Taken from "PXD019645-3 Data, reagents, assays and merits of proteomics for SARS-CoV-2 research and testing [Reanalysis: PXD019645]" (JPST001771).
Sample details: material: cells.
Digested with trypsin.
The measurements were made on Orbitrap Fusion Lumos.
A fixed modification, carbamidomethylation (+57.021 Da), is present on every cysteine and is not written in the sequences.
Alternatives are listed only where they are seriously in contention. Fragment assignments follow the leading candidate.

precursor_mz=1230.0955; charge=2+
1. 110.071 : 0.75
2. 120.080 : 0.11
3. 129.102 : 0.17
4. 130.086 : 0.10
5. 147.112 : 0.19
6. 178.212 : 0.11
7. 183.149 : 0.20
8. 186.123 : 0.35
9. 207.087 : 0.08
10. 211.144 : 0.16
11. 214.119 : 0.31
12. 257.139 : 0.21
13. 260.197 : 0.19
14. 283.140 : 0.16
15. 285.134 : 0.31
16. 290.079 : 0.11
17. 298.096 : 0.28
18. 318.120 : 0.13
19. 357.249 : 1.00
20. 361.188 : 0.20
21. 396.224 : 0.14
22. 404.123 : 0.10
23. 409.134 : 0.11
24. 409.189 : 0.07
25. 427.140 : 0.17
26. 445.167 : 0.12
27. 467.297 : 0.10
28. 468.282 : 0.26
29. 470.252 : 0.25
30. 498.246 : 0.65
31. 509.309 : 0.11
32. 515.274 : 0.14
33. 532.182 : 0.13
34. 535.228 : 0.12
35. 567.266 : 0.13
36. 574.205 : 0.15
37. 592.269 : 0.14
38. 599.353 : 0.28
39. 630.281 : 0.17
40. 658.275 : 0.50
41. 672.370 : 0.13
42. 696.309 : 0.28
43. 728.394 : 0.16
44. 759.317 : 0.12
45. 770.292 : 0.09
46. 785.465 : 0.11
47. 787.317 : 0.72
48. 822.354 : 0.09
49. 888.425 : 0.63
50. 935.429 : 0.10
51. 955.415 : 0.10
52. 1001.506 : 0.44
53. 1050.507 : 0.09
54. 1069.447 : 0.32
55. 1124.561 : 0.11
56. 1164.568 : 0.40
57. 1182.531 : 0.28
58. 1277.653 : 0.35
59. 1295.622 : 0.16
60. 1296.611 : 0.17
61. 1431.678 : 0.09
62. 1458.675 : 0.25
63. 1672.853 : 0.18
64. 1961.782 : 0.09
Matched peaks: {"y(1) +K": 147.112, "y(2) +L": 260.197, "y(3) +P": 357.249, "y(5) +NQ": 599.353, "y(6) +E": 728.394, "y(7) +C": 888.425, "y(8) +I": 1001.506, "y(9) +Y": 1164.568, "y(10) +L": 1277.653, "y(14)": 1672.853, "b(2) +NV": 214.119, "b(3) +F": 361.188, "b(4) +H": 498.246, "b(5) +C": 658.275, "b(6) +E": 787.317, "b(8) +PA": 955.415, "b(9) +N": 1069.447, "b(10) +I": 1182.531, "b(11) +L": 1295.622, "b(12) +Y": 1458.675, "y(1)-H2O": 129.102, "y(1)-NH3": 130.086, "y(4)-H2O": 467.297, "y(4)-NH3": 468.282, "b(6)-NH3": 770.292, "a(2)": 186.123, "a(4)": 470.252, "a(5)": 630.281, "int. PL-CO": 183.149, "int. PL": 211.144, "int. FH-CO": 257.139, "int. PAN": 283.140, "int. FH": 285.134, "int. CE": 290.079, "int. HC": 298.096, "int. PANI": 396.224, "int. CEN": 404.123, "int. HCE": 427.140, "int. FHC": 445.167, "int. PANIL": 509.309, "int. CENQ": 532.182, "int. FHCE": 574.205, "int. PANILY": 672.370, "imm H": 110.071, "imm F": 120.080}
Possible identities:
1. NVFHCEPANILYICENQPLK (confident, 99%)
Formula: C109H167N29O32S2 | Theoretical neutral mass: 2458.1773 Da | Precursor error: -0.4 ppm | Intensity explained: 84% | Backbone bonds with an ion: 16 of 19 | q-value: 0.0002